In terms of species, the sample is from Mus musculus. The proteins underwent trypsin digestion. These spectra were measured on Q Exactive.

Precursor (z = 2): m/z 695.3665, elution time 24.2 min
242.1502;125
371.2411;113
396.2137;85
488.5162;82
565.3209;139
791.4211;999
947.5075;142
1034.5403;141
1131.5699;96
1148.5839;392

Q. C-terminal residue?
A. It is arginine (R).

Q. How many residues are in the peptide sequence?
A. Residue count: 13.

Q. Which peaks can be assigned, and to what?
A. 242.15 = b2; 371.24 = y3; 396.21 = y7^2+; 565.32 = y5; 791.42 = y7; 947.51 = y9; 1034.54 = y10; 1148.58 = y11

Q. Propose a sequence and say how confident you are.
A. LQNSGVPEGHPVR
Match probability: 99%

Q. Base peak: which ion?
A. Ion: y7. m/z: 791.4211. Corresponds to the last 7 residues (PEGHPVR), charge 1+.

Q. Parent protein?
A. Myopalladin (Mypn, Q5DTJ9), residues 1173 to 1185.

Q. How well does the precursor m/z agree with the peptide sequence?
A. theoretical_mz=695.3653; error=+1.7 ppm.